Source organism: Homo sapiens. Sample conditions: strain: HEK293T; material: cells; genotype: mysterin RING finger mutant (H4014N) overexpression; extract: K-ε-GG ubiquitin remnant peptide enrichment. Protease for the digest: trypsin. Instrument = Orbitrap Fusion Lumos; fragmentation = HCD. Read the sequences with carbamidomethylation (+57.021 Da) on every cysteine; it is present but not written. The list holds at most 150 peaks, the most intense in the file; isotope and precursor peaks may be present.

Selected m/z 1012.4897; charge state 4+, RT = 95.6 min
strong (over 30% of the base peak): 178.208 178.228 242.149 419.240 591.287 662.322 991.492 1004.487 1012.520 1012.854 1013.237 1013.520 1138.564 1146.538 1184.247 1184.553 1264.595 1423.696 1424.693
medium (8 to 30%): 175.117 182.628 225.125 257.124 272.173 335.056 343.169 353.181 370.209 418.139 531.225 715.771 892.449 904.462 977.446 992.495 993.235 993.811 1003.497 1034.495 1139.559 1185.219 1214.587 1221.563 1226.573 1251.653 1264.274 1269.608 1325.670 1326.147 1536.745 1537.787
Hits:
#1 LQQQLEEAEGRDPQGAMVICEQLGDLFSK(+114.04)AGDFPR [0.90]
Modified residues: a diglycine remnant of ubiquitin on K29
Monoisotopic mass: 4045.9262 Da
Precursor error: +0.9 ppm
Share of listed intensity explained: 47%
Cleavages seen: 14 of 34
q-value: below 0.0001
Observed mass: 4045.930 Da
Fragment ions:
| m/z | ion |
|---|---|
| 1424.693 | y12 isotope |
| 1423.696 | y12 |
| 991.492 | y8 |
| 1138.564 | y9 |
| 242.149 | b2 |
| 419.240 | y3 |
| 662.322 | y6 |
| 591.287 | y5 |
| 1184.553 | y20++ |
| 992.495 | y8 isotope |
| 1251.653 | y10 |
| 904.462 | y7 |
| 1139.559 | y9 isotope |
| 370.209 | b3 |
| 418.139 | internal-CEQ |
| 531.225 | internal-ICEQ |
| 272.173 | y2 |
| 175.117 | y1 |
| 977.446 | y16++ |
| 1226.573 | y32+++ |
| 257.124 | internal-QQ |
| 353.181 | b3-NH3 |
| 343.169 | internal-EGR |
| 225.125 | b2-NH3 |